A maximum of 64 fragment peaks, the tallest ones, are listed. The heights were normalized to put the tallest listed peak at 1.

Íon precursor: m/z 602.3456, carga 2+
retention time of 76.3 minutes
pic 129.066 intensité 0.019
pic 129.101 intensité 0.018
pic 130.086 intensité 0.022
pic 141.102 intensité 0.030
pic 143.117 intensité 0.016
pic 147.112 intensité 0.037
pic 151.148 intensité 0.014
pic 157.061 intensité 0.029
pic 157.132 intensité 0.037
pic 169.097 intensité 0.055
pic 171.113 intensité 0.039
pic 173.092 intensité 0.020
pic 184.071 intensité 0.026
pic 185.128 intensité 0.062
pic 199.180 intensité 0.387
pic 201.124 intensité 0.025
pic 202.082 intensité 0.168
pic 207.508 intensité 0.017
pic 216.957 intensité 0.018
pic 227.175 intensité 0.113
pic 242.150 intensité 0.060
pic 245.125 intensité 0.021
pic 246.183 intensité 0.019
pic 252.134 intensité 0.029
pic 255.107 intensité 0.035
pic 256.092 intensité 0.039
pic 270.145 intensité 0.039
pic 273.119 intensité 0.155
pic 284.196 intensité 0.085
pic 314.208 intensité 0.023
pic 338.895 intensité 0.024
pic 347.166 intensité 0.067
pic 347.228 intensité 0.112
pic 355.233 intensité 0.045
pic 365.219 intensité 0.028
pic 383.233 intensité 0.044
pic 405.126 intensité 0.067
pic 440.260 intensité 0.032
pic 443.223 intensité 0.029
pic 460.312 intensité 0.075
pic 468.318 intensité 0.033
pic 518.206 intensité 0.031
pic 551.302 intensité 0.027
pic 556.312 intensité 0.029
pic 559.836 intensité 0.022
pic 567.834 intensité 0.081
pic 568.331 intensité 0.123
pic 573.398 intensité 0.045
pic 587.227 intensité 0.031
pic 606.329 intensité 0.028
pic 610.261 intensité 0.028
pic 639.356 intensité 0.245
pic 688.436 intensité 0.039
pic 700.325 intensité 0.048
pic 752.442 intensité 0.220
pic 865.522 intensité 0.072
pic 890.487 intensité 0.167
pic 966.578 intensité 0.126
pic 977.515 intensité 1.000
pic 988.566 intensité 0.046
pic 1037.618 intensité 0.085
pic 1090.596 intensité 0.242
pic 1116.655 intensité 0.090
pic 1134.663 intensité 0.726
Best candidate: ILSSDDILSLK
Confidence in the match: 99%
Formula: C53H94N12O19
Precursor error: +0.7 ppm
Explained intensity: 41%
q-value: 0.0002
Observed mass: 1202.677 Da
Order not shown by the fragments: S4-D6, S9-L10
Peak annotations:
pic 129.066 intensité 0.019 unknown
pic 129.101 intensité 0.018 y1-H2O
pic 130.086 intensité 0.022 y1-NH3
pic 141.102 intensité 0.030 unknown
pic 143.117 intensité 0.016 unknown
pic 147.112 intensité 0.037 y1
pic 151.148 intensité 0.014 unknown
pic 157.061 intensité 0.029 unknown
pic 157.132 intensité 0.037 unknown
pic 169.097 intensité 0.055 unknown
pic 171.113 intensité 0.039 unknown
pic 173.092 intensité 0.020 unknown
pic 184.071 intensité 0.026 unknown
pic 185.128 intensité 0.062 unknown
pic 199.180 intensité 0.387 a2
pic 201.124 intensité 0.025 int(LS)
pic 202.082 intensité 0.168 unknown
pic 207.508 intensité 0.017 unknown
pic 216.957 intensité 0.018 unknown
pic 227.175 intensité 0.113 b2
pic 242.150 intensité 0.060 unknown
pic 245.125 intensité 0.021 unknown
pic 246.183 intensité 0.019 unknown
pic 252.134 intensité 0.029 unknown
pic 255.107 intensité 0.035 unknown
pic 256.092 intensité 0.039 unknown
pic 270.145 intensité 0.039 unknown
pic 273.119 intensité 0.155 unknown
pic 284.196 intensité 0.085 unknown
pic 314.208 intensité 0.023 b3
pic 338.895 intensité 0.024 unknown
pic 347.166 intensité 0.067 unknown
pic 347.228 intensité 0.112 y3
pic 355.233 intensité 0.045 unknown
pic 365.219 intensité 0.028 unknown
pic 383.233 intensité 0.044 b4-H2O
pic 405.126 intensité 0.067 int(SSDD)
pic 440.260 intensité 0.032 unknown
pic 443.223 intensité 0.029 unknown
pic 460.312 intensité 0.075 y4
pic 468.318 intensité 0.033 unknown
pic 518.206 intensité 0.031 unknown
pic 551.302 intensité 0.027 unknown
pic 556.312 intensité 0.029 unknown
pic 559.836 intensité 0.022 unknown
pic 567.834 intensité 0.081 unknown
pic 568.331 intensité 0.123 unknown
pic 573.398 intensité 0.045 y5
pic 587.227 intensité 0.031 unknown
pic 606.329 intensité 0.028 unknown
pic 610.261 intensité 0.028 unknown
pic 639.356 intensité 0.245 unknown
pic 688.436 intensité 0.039 unknown
pic 700.325 intensité 0.048 unknown
pic 752.442 intensité 0.220 unknown
pic 865.522 intensité 0.072 unknown
pic 890.487 intensité 0.167 y8
pic 966.578 intensité 0.126 unknown
pic 977.515 intensité 1.000 y9
pic 988.566 intensité 0.046 unknown
pic 1037.618 intensité 0.085 unknown
pic 1090.596 intensité 0.242 y10
pic 1116.655 intensité 0.090 unknown
pic 1134.663 intensité 0.726 unknown

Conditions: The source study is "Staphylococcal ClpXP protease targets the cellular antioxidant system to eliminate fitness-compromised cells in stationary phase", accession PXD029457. Organism of origin: Staphylococcus aureus. The peptides result from digestion with trypsin. Data were collected on Orbitrap Fusion Lumos.